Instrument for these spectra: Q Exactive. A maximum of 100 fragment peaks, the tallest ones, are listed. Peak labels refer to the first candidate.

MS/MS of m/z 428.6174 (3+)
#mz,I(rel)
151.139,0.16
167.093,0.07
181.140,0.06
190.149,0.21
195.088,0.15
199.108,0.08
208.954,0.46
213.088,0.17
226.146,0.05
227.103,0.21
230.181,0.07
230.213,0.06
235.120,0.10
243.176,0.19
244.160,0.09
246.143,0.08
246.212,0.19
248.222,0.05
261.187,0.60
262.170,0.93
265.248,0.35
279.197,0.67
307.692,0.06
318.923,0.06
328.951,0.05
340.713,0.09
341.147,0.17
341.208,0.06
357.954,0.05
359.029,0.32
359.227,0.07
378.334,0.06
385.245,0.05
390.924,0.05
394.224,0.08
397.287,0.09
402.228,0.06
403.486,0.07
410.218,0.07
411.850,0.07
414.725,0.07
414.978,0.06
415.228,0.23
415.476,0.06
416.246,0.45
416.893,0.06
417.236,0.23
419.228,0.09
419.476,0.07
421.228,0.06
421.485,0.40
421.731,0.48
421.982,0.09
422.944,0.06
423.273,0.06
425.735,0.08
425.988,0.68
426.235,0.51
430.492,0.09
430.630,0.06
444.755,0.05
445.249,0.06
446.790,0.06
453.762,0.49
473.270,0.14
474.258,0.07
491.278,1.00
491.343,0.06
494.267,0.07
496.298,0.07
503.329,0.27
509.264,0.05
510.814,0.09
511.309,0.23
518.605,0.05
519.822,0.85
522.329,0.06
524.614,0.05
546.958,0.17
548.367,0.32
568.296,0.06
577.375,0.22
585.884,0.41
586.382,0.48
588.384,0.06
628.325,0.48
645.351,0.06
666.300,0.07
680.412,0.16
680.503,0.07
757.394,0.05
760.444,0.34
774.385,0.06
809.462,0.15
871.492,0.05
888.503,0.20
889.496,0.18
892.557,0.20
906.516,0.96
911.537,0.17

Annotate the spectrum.
151.14 [y1]; 190.15 [internal-GK[Label:2H(4)]]; 199.11 [internal-PE-CO]; 213.09 [internal-PD]; 227.10 [internal-PE]; 230.18 [internal-K[Label:2H(4)]P]; 246.14 [y4²⁺]; 246.21 [b2]; 261.19 [y2-H2O]; 262.17 [y2-NH3]; 265.25 [internal-K[Label:2H(4)]K[Label:2H(4)]]; 279.20 [y2]; 340.71 [y6²⁺]; 341.15 [internal-PDQ]; 341.21 [internal-K[Label:2H(4)]PE-H2O]; 359.23 [internal-K[Label:2H(4)]PE]; 378.33 [b3]; 390.92 [y10³⁺]; 394.22 [y3]; 397.29 [b7²⁺]; 402.23 [internal-GK[Label:2H(4)]PD]; 416.25 [internal-K[Label:2H(4)]PEG]; 422.94 [precursor-NH3³⁺]; 423.27 [precursor-NH3³⁺ isotope]; 444.76 [y8-H2O²⁺]; 445.25 [y8-NH3²⁺]; 453.76 [y8²⁺]; 473.27 [y4-H2O]; 491.28 [y4]; 491.34 [internal-K[Label:2H(4)]K[Label:2H(4)]PE]; 503.33 [b9²⁺]; 510.81 [y9-H2O²⁺]; 511.31 [y9-NH3²⁺]; 519.82 [y9²⁺]; 585.88 [y10²⁺]; 586.38 [y10²⁺ isotope]; 628.33 [internal-PEGK[Label:2H(4)]PD]; 809.46 [y7]; 888.50 [y8-H2O]; 889.50 [y8-NH3]; 906.52 [y8]

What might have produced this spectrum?
IK[Label:2H(4)]K[Label:2H(4)]PEGK[Label:2H(4)]PDQK[Label:2H(4)]
Certainty: 0.99